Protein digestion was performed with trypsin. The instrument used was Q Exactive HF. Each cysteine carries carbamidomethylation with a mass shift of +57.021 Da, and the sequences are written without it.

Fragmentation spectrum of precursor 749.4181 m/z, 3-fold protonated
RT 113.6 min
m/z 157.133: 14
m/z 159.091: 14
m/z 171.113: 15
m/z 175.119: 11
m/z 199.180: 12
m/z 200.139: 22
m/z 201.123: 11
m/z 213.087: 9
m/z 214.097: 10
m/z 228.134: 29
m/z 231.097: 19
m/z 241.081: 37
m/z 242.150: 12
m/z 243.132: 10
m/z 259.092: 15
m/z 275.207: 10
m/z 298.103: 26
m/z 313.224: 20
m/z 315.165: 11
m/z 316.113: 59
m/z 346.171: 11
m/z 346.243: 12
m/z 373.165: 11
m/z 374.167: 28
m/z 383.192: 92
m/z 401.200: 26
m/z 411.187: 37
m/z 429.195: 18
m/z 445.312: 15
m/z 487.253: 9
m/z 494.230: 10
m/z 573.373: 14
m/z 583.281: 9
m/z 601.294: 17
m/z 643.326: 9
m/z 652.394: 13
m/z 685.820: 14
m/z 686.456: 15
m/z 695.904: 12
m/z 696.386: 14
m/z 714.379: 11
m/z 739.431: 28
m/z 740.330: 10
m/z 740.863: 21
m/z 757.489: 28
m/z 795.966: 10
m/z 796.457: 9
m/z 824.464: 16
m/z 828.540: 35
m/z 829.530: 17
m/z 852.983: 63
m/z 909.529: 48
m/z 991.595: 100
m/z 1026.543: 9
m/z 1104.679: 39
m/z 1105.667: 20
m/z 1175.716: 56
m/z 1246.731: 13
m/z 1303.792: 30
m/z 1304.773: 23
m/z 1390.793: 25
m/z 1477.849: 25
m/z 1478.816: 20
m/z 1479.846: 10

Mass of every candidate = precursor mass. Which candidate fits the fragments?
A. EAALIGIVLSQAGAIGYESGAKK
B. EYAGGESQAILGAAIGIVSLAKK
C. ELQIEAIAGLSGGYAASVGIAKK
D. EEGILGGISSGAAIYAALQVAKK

Best fit: D

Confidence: very strong
Peak assignments:
275.207 y2
346.243 y3
445.312 y4
573.373 y5
686.456 y6
757.489 y7
828.540 y8
991.595 y9
1104.679 y10
1175.716 y11
1246.731 y12
1303.792 y13
652.394 y13++
1390.793 y14
695.904 y14++
1477.849 y15
739.431 y15++
795.966 y16++
824.464 y17++
852.983 y18++
909.529 y19++
259.092 b2
316.113 b3
429.195 b4
241.081 b2-H2O
298.103 b3-H2O
411.187 b4-H2O
231.097 a2
401.200 a4
171.113 int GI
200.139 int AK
201.123 int IS
228.134 int QV
242.150 int LQ
315.165 int GGIS